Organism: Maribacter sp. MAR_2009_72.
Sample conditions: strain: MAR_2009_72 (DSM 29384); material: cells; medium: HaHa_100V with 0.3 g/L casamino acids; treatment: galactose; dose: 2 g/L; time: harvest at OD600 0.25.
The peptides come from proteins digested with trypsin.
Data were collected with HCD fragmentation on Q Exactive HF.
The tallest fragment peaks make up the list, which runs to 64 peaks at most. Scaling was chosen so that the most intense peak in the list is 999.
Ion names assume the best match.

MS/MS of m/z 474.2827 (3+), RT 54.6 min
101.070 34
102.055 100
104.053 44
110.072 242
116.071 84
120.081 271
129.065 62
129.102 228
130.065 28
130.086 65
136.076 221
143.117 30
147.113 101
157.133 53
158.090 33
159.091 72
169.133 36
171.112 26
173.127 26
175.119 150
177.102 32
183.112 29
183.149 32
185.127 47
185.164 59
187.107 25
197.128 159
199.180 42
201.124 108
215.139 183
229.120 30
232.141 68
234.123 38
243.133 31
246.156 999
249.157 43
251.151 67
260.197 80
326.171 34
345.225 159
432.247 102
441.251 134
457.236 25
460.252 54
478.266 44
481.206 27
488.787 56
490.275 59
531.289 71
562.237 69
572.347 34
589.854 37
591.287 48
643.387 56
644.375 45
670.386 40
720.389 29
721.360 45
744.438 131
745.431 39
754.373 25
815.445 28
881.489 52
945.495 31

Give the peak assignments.
y1 +R (175.119), y2 +G (232.141), y3 +L (345.225), y5 +NI (572.347), y6 +A (643.387), y7 +T (744.438), y8 +H (881.489), y8++ (441.251), y11++ +ALI (589.854), b2 +EI (243.133), y1-NH3 (158.090), y8-H2O++ (432.247), y9-H2O++ (488.787), a1 (102.055), a2 (215.139), immonium H (110.072)

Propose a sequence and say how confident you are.
EIALIHTANILGR - 85% or EIAIIHTANILGR - 15%
Mass alone cannot separate the I and L versions.

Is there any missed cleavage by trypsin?
No missed sites.